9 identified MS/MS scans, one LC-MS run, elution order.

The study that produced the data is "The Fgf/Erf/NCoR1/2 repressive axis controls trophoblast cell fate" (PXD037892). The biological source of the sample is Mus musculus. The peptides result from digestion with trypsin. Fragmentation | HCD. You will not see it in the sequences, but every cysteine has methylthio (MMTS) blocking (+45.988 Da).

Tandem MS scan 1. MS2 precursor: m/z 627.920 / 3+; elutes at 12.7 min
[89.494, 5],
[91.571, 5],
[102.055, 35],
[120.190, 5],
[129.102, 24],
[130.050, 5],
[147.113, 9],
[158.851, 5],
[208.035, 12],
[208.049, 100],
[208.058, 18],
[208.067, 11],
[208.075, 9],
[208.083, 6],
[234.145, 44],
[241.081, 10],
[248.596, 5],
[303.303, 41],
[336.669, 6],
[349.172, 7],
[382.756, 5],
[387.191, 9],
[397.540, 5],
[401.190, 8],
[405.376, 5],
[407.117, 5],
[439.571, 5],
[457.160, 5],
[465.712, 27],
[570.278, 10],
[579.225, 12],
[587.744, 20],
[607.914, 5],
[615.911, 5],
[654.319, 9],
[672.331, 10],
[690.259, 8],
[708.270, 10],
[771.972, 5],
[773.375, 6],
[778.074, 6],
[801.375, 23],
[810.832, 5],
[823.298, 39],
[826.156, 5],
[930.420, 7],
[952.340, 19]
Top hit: RKEEEEEEDEDDDSK, probability 99%
Annotated peaks:
m/z 102.06: immonium E
m/z 129.10: y1-18
m/z 147.11: y1
m/z 234.15: y2
m/z 336.67: b5^2
m/z 349.17: y3
m/z 401.19: b6^2
m/z 465.71: b7^2
m/z 579.23: y5
m/z 587.74: b9^2
m/z 654.32: b5-18
m/z 672.33: b5
m/z 690.26: y6-18
m/z 708.27: y6
m/z 773.38: a6
m/z 801.38: b6
m/z 823.30: y7
m/z 930.42: b7
m/z 952.34: y8

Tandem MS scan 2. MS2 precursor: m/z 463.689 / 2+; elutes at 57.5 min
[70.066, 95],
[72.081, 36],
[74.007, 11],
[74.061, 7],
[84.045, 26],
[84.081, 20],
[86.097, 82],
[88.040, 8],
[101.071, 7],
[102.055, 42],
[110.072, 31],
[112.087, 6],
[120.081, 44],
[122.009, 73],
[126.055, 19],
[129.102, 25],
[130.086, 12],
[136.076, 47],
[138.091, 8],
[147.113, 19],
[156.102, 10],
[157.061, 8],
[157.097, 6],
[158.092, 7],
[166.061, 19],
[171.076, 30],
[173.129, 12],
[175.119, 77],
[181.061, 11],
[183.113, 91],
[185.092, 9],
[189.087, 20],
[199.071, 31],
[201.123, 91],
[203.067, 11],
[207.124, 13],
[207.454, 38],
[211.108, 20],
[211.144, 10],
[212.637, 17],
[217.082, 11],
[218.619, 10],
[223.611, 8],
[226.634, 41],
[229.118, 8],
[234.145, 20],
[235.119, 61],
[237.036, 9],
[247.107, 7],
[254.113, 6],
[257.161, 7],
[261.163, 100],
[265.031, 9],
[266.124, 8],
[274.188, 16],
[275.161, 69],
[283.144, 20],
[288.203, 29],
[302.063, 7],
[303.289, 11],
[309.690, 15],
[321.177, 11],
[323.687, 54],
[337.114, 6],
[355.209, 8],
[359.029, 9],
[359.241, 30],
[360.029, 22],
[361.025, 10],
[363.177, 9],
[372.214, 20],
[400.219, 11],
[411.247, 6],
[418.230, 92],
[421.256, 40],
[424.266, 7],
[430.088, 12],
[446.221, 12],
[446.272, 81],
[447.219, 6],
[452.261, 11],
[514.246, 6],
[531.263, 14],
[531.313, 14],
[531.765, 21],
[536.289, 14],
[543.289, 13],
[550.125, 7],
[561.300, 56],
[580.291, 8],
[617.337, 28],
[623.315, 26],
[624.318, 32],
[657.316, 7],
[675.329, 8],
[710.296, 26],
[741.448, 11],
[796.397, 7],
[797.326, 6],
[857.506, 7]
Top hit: ESCDSALR, probability 99%
Annotated peaks:
m/z 84.05: immonium E-18
m/z 86.10: immonium L/I
m/z 88.04: immonium D
m/z 102.06: a1
m/z 112.09: immonium R-17
m/z 158.09: y1-17
m/z 175.12: y1
m/z 189.09: a2
m/z 199.07: b2-18
m/z 217.08: b2
m/z 288.20: y2
m/z 359.24: y3
m/z 446.27: y4
m/z 543.29: y5-18
m/z 550.13: b5-18
m/z 561.30: y5
m/z 710.30: y6
m/z 797.33: y7

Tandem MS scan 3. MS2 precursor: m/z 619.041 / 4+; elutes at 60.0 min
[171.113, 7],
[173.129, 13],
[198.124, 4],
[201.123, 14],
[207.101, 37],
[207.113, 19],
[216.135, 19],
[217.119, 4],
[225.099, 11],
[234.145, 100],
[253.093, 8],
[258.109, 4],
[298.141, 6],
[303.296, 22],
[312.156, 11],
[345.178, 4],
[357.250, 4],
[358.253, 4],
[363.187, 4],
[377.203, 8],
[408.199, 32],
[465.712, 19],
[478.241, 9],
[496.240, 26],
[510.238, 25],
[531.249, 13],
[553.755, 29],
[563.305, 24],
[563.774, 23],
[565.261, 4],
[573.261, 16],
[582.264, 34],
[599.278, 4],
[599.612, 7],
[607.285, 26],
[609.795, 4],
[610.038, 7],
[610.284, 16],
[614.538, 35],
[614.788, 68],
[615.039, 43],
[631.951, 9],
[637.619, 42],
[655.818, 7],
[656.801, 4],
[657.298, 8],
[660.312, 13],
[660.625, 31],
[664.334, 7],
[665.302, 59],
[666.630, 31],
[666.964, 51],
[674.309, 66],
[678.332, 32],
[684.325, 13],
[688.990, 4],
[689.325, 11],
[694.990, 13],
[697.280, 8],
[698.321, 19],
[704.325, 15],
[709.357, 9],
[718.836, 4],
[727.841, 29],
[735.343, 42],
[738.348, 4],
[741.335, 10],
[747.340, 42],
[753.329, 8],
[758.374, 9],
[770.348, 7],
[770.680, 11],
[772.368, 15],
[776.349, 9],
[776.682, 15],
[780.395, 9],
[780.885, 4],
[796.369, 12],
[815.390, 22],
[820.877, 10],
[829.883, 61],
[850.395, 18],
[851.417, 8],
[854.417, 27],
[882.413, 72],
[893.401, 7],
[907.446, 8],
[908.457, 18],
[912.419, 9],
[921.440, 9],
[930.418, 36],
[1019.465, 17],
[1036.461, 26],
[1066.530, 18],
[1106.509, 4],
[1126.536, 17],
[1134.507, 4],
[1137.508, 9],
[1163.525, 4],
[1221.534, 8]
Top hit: RTGYEQFHSGPSPVDHDSLESK, probability 99%
Annotated peaks:
m/z 173.13: internal-SL-28
m/z 201.12: internal-SL
m/z 216.14: y2-18
m/z 217.12: y2-17
m/z 225.10: internal-HS
m/z 234.15: y2
m/z 253.09: internal-DH
m/z 258.11: internal-EQ
m/z 312.16: internal-PVD
m/z 345.18: y3-18
m/z 363.19: y3
m/z 408.20: y7^2
m/z 465.71: y8^2
m/z 478.24: b4
m/z 496.24: internal-PSPVD
m/z 510.24: b8^2
m/z 531.25: y15^3
m/z 553.76: b9^2
m/z 563.31: y5
m/z 563.77: y10^2
m/z 573.26: b10-18^2
m/z 582.26: b10^2
m/z 599.28: b16^3
m/z 599.61: b16^3 iso1
m/z 607.29: b5
m/z 614.54: precursor-18^4
m/z 614.79: precursor-17^4
m/z 615.04: precursor-17^4 iso1
m/z 637.62: b17^3
m/z 655.82: y12^2
m/z 665.30: b12-18^2
m/z 666.63: b18^3
m/z 666.96: b18^3 iso1
m/z 674.31: b12^2
m/z 678.33: y6
m/z 684.33: y13^2
m/z 704.33: b19^3
m/z 718.84: y14-18^2
m/z 727.84: y14^2
m/z 735.34: b6
m/z 747.34: b20^3
m/z 772.37: b14^2
m/z 776.35: b21^3
m/z 776.68: b21^3 iso1
m/z 796.37: y15^2
m/z 815.39: y7
m/z 820.88: b15-18^2
m/z 829.88: b15^2
m/z 854.42: a7
m/z 882.41: b7
m/z 930.42: y8
m/z 1019.47: b8
m/z 1106.51: b9
m/z 1126.54: y10
m/z 1163.53: b10

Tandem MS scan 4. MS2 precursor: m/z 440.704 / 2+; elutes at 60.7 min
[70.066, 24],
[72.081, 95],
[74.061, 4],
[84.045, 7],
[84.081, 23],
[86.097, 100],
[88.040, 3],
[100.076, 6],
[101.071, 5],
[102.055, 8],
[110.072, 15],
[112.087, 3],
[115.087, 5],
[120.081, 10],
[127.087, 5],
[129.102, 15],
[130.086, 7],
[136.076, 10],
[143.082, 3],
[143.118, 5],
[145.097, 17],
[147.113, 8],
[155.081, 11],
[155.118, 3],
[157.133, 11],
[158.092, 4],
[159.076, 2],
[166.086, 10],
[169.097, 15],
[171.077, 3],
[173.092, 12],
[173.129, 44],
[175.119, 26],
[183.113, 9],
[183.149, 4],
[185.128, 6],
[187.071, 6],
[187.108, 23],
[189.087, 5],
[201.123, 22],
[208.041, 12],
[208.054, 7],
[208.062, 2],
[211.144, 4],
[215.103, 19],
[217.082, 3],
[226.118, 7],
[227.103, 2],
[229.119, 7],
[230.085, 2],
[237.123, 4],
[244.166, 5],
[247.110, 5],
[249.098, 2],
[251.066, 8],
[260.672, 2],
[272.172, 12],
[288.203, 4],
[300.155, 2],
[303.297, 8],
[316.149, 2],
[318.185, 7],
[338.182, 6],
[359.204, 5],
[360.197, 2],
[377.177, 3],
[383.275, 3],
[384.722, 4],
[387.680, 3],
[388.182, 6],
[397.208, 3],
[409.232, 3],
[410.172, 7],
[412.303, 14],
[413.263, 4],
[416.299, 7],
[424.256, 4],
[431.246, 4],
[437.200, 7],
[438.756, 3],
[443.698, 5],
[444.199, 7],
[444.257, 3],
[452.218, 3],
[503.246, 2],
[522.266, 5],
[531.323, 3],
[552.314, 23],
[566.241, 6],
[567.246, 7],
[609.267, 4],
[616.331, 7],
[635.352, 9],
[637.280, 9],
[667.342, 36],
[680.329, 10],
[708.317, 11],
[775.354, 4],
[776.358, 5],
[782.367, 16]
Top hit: ATAAECLR, probability 99%
Annotated peaks:
m/z 74.06: immonium T
m/z 84.05: immonium E-18
m/z 86.10: immonium L/I
m/z 102.06: immonium E
m/z 112.09: immonium R-17
m/z 145.10: a2
m/z 155.08: b2-18
m/z 158.09: y1-17
m/z 173.09: b2
m/z 175.12: y1
m/z 226.12: b3-18
m/z 288.20: y2
m/z 437.20: y3
m/z 566.24: y4
m/z 637.28: y5
m/z 708.32: y6

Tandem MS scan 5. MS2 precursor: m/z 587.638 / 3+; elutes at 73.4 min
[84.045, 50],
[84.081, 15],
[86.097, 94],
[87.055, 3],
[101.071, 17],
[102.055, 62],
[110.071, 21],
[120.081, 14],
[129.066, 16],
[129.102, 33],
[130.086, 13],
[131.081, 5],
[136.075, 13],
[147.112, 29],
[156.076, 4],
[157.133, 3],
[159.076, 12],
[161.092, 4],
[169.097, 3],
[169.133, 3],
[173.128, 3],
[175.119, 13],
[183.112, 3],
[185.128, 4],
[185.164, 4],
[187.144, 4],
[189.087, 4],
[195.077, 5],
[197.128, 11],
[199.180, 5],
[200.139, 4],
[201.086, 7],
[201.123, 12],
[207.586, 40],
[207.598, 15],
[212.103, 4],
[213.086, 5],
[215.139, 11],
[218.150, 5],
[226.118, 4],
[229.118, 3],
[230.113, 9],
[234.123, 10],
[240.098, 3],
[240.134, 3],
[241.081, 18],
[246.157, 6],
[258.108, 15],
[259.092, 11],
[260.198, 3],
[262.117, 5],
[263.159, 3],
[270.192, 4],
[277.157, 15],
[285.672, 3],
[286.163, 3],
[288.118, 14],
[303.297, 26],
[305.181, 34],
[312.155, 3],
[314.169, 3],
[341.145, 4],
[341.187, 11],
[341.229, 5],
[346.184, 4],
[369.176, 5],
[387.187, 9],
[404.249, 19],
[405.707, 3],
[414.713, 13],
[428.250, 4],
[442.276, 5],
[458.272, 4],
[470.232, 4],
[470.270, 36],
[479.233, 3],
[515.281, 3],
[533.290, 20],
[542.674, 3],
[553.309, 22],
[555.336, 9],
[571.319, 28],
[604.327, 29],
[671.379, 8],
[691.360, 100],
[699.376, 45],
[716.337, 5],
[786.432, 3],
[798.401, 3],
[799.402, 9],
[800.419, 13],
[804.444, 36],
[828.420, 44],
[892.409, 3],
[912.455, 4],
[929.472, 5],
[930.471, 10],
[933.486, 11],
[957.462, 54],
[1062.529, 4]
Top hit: RLAETQEEISAEVSAK, probability 99%
Annotated peaks:
m/z 84.05: immonium E-18
m/z 84.08: immonium K-17
m/z 86.10: immonium L/I
m/z 101.07: immonium Q
m/z 102.06: immonium E
m/z 129.10: y1-18
m/z 130.09: y1-17
m/z 131.08: internal-SA-28
m/z 147.11: y1
m/z 157.13: internal-LA-28
m/z 159.08: internal-SA
m/z 185.13: internal-LA
m/z 200.14: y2-18
m/z 201.09: internal-AE
m/z 201.12: y2-17
m/z 212.10: internal-TQ-18
m/z 218.15: y2
m/z 229.12: internal-EV
m/z 230.11: internal-TQ
m/z 240.10: internal-QE-18
m/z 241.08: internal-EE-18
m/z 258.11: internal-QE
m/z 259.09: internal-EE
m/z 270.19: b2
m/z 277.16: b5-18^2
m/z 286.16: b5^2
m/z 288.12: internal-SAE
m/z 305.18: y3
m/z 314.17: internal-LAE
m/z 341.19: b6-18^2
m/z 341.23: b3
m/z 346.18: y7^2
m/z 387.19: internal-SAEV
m/z 404.25: y4
m/z 405.71: b7-18^2
m/z 414.71: b7^2
m/z 442.28: a4
m/z 470.23: b8-18^2
m/z 470.27: b4
m/z 479.23: b8^2
m/z 515.28: y5-18
m/z 533.29: y5
m/z 553.31: b5-18
m/z 571.32: b5
m/z 604.33: y6
m/z 671.38: a6
m/z 691.36: y7
m/z 699.38: b6
m/z 786.43: y8-18
m/z 800.42: a7
m/z 804.44: y8
m/z 828.42: b7
m/z 929.47: a8
m/z 933.49: y9
m/z 957.46: b8
m/z 1062.53: y10

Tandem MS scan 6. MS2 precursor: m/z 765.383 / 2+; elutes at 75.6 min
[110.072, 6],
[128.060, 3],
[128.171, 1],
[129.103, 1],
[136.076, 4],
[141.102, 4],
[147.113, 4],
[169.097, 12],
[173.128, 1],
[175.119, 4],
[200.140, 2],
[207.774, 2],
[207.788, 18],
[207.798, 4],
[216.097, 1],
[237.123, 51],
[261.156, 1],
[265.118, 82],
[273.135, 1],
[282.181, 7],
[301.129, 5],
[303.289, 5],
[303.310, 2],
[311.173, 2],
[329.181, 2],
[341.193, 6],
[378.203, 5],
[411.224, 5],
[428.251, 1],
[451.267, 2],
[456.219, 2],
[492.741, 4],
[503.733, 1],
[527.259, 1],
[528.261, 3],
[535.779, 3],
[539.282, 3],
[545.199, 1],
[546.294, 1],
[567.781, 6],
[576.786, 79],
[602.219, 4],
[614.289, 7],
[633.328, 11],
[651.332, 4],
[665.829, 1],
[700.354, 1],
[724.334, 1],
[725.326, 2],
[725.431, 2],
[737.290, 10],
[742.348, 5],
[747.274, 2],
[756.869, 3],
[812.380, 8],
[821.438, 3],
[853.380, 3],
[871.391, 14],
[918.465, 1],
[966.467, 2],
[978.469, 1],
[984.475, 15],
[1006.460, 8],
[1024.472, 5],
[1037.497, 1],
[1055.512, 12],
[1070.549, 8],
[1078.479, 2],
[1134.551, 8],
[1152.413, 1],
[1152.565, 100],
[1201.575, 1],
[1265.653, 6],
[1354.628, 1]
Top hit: TYIPALEQSADGHK, probability 99%
Annotated peaks:
m/z 110.07: immonium H
m/z 129.10: y1-18
m/z 136.08: immonium Y
m/z 141.10: internal-PA-28
m/z 147.11: y1
m/z 169.10: internal-PA
m/z 216.10: internal-QS
m/z 237.12: a2
m/z 265.12: b2
m/z 282.18: internal-IPA
m/z 341.19: y3
m/z 378.20: b3
m/z 411.22: internal-PALE
m/z 456.22: y4
m/z 492.74: y9^2
m/z 527.26: y5
m/z 528.26: y10^2
m/z 539.28: internal-PALEQ
m/z 546.29: b5
m/z 567.78: y11-18^2
m/z 576.79: y11^2
m/z 614.29: y6
m/z 633.33: y12^2
m/z 724.33: y7-18
m/z 725.33: y7-17
m/z 742.35: y7
m/z 756.87: precursor-17^2
m/z 853.38: y8-18
m/z 871.39: y8
m/z 966.47: y9-18
m/z 984.48: y9
m/z 1037.50: y10-18
m/z 1055.51: y10
m/z 1134.55: y11-18
m/z 1152.57: y11
m/z 1265.65: y12

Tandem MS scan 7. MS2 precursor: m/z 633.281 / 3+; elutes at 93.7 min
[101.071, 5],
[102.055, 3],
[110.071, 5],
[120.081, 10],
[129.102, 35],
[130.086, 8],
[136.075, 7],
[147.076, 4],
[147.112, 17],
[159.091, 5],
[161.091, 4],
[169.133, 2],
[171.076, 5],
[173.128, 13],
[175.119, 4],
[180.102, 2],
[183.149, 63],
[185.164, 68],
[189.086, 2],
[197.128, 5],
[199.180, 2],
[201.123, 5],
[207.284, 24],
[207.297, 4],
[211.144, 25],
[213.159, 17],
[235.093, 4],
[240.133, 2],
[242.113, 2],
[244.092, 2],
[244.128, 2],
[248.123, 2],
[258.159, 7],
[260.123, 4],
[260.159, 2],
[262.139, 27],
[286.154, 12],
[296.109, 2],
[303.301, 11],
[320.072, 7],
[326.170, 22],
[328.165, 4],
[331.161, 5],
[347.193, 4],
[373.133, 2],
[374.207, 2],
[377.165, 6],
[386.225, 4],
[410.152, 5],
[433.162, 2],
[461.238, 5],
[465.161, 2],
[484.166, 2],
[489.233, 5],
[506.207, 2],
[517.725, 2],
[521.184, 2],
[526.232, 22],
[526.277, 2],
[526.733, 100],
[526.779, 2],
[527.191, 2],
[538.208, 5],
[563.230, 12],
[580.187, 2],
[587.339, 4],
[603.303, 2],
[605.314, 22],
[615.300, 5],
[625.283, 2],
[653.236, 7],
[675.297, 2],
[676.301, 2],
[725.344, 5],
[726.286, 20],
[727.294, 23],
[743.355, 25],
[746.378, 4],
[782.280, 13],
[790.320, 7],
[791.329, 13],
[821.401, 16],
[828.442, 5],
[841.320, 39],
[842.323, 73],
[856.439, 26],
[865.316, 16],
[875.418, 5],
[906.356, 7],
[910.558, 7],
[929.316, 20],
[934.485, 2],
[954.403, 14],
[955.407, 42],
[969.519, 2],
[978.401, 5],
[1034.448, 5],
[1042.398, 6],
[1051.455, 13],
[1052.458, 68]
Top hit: KLEEDQIIM(+15.99)EDQNCK, probability 90%
Annotated peaks:
m/z 101.07: immonium Q
m/z 102.06: immonium E
m/z 129.10: y1-18
m/z 130.09: y1-17
m/z 147.11: y1
m/z 296.11: y2
m/z 410.15: y3
m/z 433.16: y7-64^2
m/z 465.16: y7^2
m/z 521.18: y4-17
m/z 538.21: y4
m/z 615.30: b5
m/z 653.24: y5
m/z 725.34: b6-18
m/z 743.36: b6
m/z 782.28: y6
m/z 828.44: a7
m/z 856.44: b7
m/z 865.32: y7-64
m/z 929.32: y7
m/z 969.52: b8
m/z 978.40: y8-64
m/z 1042.40: y8
Likely co-fragmented peptide: LVPLDYGEDDK [z=2] - b2 213.16, y2 262.14, y3 377.17, y4 506.21, y5 563.23, y7 841.32, y8 954.40, y9 1051.46

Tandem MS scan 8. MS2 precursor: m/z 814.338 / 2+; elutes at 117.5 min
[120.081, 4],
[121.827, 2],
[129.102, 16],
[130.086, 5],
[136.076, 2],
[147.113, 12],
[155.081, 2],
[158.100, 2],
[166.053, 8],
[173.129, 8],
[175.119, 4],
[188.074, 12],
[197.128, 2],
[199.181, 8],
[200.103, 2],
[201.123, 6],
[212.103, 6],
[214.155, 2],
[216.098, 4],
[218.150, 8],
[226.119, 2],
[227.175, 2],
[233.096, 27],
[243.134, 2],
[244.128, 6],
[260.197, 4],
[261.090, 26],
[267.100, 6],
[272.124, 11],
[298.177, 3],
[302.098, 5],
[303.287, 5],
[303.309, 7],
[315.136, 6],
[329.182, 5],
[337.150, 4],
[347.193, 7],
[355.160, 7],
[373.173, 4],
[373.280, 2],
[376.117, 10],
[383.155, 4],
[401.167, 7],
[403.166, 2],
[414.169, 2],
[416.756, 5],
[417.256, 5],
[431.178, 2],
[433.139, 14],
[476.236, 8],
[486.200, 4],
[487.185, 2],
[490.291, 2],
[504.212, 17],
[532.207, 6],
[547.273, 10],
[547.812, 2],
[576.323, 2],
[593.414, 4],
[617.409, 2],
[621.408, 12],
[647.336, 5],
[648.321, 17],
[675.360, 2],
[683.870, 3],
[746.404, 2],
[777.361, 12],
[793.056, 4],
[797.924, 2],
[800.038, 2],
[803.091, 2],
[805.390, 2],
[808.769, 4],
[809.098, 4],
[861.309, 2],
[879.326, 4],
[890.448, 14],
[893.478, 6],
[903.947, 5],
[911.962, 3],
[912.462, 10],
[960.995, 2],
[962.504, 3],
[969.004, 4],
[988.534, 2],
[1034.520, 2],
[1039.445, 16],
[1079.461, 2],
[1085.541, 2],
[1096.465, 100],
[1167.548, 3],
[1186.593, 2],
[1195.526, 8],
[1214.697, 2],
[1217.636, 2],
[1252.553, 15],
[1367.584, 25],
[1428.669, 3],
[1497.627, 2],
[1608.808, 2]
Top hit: MEDGVGCLETAEEAK, probability 99%
Annotated peaks:
m/z 129.10: y1-18
m/z 130.09: y1-17
m/z 147.11: y1
m/z 201.12: y2-17
m/z 218.15: y2
m/z 233.10: a2
m/z 243.13: internal-LE
m/z 261.09: b2
m/z 272.12: internal-DGV
m/z 302.10: internal-EDG
m/z 329.18: y3-18
m/z 347.19: y3
m/z 376.12: b3
m/z 401.17: internal-EDGV
m/z 431.18: internal-ETAE
m/z 433.14: b4
m/z 476.24: y4
m/z 504.21: a5
m/z 532.21: b5
m/z 547.27: y5
m/z 648.32: y6
m/z 777.36: y7
m/z 890.45: y8
m/z 1039.45: y9
m/z 1096.47: y10
m/z 1195.53: y11
m/z 1252.55: y12
m/z 1367.58: y13

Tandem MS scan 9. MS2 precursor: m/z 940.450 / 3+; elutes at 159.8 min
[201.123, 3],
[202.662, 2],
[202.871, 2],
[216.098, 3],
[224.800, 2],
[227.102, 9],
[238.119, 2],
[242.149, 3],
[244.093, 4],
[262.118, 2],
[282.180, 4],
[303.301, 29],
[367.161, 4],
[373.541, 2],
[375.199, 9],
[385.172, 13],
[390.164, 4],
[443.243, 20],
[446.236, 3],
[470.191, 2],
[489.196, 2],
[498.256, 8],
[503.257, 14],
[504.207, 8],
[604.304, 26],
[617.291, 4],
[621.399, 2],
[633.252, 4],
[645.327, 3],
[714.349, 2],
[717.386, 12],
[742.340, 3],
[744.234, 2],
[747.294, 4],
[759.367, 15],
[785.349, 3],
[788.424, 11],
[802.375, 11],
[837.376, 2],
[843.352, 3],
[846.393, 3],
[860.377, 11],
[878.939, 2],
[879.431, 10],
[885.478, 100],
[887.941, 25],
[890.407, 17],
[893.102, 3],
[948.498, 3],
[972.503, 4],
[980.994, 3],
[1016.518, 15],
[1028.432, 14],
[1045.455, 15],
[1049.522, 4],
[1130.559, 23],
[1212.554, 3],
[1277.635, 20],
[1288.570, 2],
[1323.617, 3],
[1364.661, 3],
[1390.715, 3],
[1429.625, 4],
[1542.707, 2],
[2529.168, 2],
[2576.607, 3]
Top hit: NEPEYNIGQPGTEIFNMPAITGAGGGGK, probability 99%
Annotated peaks:
m/z 216.10: a2
m/z 227.10: internal-EP
m/z 244.09: b2
m/z 262.12: internal-FN
m/z 282.18: internal-PAI
m/z 375.20: y5
m/z 385.17: internal-PGTE
m/z 390.16: internal-PEY
m/z 443.24: y11^2
m/z 446.24: y6
m/z 470.19: b4
m/z 498.26: internal-PGTEI
m/z 503.26: y7
m/z 504.21: internal-PEYN
m/z 604.30: y8
m/z 617.29: internal-PEYNI
m/z 633.25: b5
m/z 645.33: internal-PGTEIF
m/z 717.39: y9
m/z 747.29: b6
m/z 788.42: y10
m/z 843.35: b7-17
m/z 860.38: b7
m/z 878.94: y19-18^2
m/z 879.43: y19-17^2
m/z 885.48: y11
m/z 887.94: y19^2
m/z 1016.52: y12
m/z 1028.43: b9-17
m/z 1045.46: b9
m/z 1130.56: y13
m/z 1277.64: y14
m/z 1390.72: y15
m/z 1429.63: b13
m/z 1542.71: b14